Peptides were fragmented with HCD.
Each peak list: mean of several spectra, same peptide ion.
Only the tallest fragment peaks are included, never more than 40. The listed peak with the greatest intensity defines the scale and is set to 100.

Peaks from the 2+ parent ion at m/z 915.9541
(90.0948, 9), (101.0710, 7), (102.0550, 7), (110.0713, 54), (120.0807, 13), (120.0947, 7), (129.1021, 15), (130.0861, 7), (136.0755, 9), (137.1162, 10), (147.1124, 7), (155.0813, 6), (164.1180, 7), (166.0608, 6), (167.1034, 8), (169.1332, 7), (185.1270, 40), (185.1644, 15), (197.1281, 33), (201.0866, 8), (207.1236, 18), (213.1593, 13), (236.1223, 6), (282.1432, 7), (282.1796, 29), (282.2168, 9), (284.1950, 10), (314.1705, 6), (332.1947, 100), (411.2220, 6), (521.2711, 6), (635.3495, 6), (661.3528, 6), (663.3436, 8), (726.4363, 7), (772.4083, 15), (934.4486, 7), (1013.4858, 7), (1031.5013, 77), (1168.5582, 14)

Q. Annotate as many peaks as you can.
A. {"185.1270": "y1", "332.1947": "y2", "661.3528": "y5", "934.4486": "y8", "1031.5013": "y9", "1168.5582": "y10", "213.1593": "b2", "663.3436": "b6", "1013.4858": "y9-H2O", "282.1796": "b3-H2O", "411.2220": "b4-H2O", "185.1644": "a2", "635.3495": "a6", "102.0550": "Imm-E", "110.0713": "Imm-H", "120.0807": "Imm-F"}

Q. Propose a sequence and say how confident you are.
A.
- VLSEPHHPSGELTDFR[+10.0083] (prob. 99%)

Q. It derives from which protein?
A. Acylphosphatase (yccX, P0AB65), residues 75 to 90.